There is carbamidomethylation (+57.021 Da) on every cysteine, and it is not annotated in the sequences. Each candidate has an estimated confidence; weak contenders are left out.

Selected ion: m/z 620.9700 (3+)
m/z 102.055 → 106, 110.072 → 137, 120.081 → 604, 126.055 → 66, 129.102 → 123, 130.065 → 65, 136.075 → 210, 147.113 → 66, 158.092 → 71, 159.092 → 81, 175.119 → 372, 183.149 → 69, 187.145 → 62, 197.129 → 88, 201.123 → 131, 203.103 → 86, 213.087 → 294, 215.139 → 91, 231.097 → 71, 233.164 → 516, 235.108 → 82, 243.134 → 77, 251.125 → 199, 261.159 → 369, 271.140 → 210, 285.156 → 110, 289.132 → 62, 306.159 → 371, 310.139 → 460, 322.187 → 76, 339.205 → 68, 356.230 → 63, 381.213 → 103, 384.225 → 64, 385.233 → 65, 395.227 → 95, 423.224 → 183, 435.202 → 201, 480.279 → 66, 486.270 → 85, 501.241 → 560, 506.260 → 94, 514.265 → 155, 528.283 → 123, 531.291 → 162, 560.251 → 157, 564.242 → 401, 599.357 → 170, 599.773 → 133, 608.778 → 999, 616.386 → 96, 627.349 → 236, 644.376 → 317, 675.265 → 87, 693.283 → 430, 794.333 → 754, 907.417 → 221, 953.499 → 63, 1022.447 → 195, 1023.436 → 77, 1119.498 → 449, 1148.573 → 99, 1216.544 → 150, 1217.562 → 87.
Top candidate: LFVGNLPPDITEEEMR with an M+1 precursor
Reliability: fairly confident, 90%
Formula: C82H130N20O27S
Calculated mass: 1858.9135 Da
Intensity explained: 74%
From protein: Non-POU domain-containing octamer-binding protein (NONO, Q15233)
Residues: 76-91
Measured neutral mass: 1859.888 Da (M+1 peak)
Fragment annotation:
m/z 608.778: y10++
m/z 794.333: y6
m/z 120.081: imm. F
m/z 233.164: a2
m/z 310.139: PPD internal
m/z 1119.498: y9
m/z 693.283: y5
m/z 564.242: y4
m/z 175.119: y1
m/z 306.159: y2
m/z 261.159: b2
m/z 644.376: b6
m/z 213.087: PD internal
m/z 627.349: b6-NH3
m/z 907.417: y7
m/z 271.140: VGN internal
m/z 435.202: y3
m/z 1022.447: y8
m/z 423.224: LPPD internal
m/z 531.291: b5
m/z 560.251: y9++
m/z 514.265: b5-NH3
m/z 1216.544: y10
m/z 599.773: y10-H2O++
m/z 285.156: GNL internal
m/z 102.055: imm. E
m/z 215.139: IT internal
m/z 197.129: IT-H2O internal
m/z 203.103: TE-CO internal
m/z 231.097: TE internal
m/z 158.092: y1-NH3
m/z 384.225: VGNL internal
m/z 953.499: b9
m/z 187.145: IT-CO internal
m/z 289.132: y2-NH3

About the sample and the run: The specimen is from Homo sapiens. Sample details: material: prostate tissue, FFPE radical prostatectomy; method: Super-SILAC spike-in standard, Q Exactive; extract: whole cell protein extract, FASP digest, SAX fractionation. Cleaved with trypsin. The technique used to fragment the peptides was HCD.